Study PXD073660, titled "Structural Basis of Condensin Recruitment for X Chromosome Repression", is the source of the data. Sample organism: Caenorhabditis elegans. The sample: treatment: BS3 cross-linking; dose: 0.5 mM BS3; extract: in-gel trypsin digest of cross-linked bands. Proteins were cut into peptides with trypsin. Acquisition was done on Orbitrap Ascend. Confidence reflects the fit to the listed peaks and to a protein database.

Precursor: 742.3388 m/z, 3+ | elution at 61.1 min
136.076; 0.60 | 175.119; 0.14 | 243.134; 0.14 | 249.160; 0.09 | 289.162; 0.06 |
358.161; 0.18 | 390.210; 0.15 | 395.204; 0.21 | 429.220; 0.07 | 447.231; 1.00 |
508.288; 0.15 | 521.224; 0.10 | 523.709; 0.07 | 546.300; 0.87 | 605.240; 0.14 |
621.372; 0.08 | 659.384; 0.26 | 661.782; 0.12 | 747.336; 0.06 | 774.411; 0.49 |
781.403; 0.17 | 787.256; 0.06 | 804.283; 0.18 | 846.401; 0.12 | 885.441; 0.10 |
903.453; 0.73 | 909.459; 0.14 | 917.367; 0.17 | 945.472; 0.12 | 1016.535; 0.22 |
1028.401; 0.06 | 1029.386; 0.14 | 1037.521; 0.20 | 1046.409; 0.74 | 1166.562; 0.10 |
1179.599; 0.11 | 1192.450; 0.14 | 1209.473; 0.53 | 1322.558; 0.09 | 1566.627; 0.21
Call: NPNEEGM[Dioxidation]LEYIEDIVGTNR (medium)
Precursor neutral mass: 2223.995 Da
Explained peaks: 447.23 y4 | 546.30 y5 | 1046.41 b9 | 903.45 y8 | 136.08 Imm-Y | 1209.47 b10 | 774.41 y7 | 659.38 y6 | 1016.54 y9 | 1566.63 b13 | 804.28 b7 | 358.16 IED internal | 917.37 b8 | 390.21 y3 | 243.13 LE internal | 1029.39 b9-NH3 | 175.12 y1 | 1192.45 b10-NH3 | 1179.60 y10 | 521.22 YIED internal | 885.44 y8-H2O | 1322.56 b11 | 429.22 y4-H2O | 787.26 b7-NH3 | 289.16 y2 | 1028.40 b9-H2O